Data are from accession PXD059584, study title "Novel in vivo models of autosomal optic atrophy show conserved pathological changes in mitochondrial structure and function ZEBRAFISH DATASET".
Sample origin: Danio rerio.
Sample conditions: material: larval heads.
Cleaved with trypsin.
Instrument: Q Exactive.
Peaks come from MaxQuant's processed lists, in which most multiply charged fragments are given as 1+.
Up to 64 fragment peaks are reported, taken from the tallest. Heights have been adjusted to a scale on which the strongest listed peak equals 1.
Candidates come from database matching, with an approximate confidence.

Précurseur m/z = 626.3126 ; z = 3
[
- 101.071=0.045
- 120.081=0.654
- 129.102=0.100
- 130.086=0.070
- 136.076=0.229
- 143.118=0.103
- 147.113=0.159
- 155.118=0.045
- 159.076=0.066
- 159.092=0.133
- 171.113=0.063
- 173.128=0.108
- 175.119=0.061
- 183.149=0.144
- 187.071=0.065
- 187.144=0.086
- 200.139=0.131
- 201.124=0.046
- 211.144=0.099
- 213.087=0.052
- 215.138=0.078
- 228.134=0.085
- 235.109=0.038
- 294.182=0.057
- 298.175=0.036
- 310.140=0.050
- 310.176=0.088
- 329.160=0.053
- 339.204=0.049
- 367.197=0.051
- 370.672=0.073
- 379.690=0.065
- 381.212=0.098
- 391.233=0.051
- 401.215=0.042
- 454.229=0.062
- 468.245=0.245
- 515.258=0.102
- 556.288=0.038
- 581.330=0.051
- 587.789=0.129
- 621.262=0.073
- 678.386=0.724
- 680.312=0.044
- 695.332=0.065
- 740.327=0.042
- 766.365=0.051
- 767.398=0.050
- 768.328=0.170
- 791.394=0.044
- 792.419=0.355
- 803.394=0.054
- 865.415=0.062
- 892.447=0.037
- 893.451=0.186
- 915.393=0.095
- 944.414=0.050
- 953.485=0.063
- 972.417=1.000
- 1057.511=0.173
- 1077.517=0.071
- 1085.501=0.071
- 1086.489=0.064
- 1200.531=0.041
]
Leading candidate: DAYRDFFGINPISSFK (99%)
Mods: none
Elemental formula: C88H125N21O25
Mass error: +0.2 ppm
Share of listed intensity explained: 70%
Cleavages seen: 12 of 15
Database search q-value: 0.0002
Measured neutral mass: 1875.916 Da
Interpreted peaks:
120.081  imm(F)
129.102  y1-18
130.086  y1-17
136.076  imm(Y)
143.118  int. GI-28
147.113  y1
159.076  a2
171.113  int. GI
173.128  int. IS-28
183.149  int. PI-28
187.071  b2
200.139  int. IN-28
201.124  int. IS
211.144  int. PI
228.134  int. IN
235.109  int. AY
294.182  y2
298.175  int. PIS
381.212  y3
468.245  y4
581.330  y5
621.262  b5
678.386  y6
768.328  b6
792.419  y7
915.393  b7
972.417  b8
1057.511  a9
1085.501  b9